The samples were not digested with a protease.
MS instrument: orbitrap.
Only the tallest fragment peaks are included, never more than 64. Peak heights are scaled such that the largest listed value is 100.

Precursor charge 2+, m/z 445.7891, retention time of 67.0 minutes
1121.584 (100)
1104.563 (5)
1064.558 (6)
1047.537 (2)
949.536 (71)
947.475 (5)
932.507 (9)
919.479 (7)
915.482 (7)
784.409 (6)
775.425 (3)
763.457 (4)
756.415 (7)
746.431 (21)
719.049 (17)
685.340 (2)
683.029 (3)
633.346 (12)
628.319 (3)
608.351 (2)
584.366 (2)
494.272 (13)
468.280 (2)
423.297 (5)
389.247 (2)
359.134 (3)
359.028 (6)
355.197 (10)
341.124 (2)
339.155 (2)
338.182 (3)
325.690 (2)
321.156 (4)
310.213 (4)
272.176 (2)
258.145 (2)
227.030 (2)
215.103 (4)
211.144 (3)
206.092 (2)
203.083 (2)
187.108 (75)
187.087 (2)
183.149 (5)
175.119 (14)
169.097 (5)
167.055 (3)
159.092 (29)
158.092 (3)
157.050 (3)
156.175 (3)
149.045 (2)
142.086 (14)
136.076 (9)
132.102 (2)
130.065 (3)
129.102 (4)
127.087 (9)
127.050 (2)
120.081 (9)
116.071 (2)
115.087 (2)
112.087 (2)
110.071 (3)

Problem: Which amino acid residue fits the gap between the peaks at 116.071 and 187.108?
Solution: The spacing of 71.037 matches alanine (A), whose residue mass is 71.037.

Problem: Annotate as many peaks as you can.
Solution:
116.071,y1
187.108,y2
355.197,y4
468.280,y5
310.213,b3
423.297,b4
169.097,y2-H2O

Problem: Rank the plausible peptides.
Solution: VPLLLAPAP, strong

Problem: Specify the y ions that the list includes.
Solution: y1, y2, y4 and y5.

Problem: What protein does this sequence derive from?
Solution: Papilin (PAPLN, O95428), residues 7 to 15.

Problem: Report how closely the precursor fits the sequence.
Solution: The error is 0.0 ppm relative to the theoretical m/z of 445.7891.

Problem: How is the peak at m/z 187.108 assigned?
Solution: Ion: y2. m/z: 187.108. Corresponds to the last 2 residues (AP), charge 1+.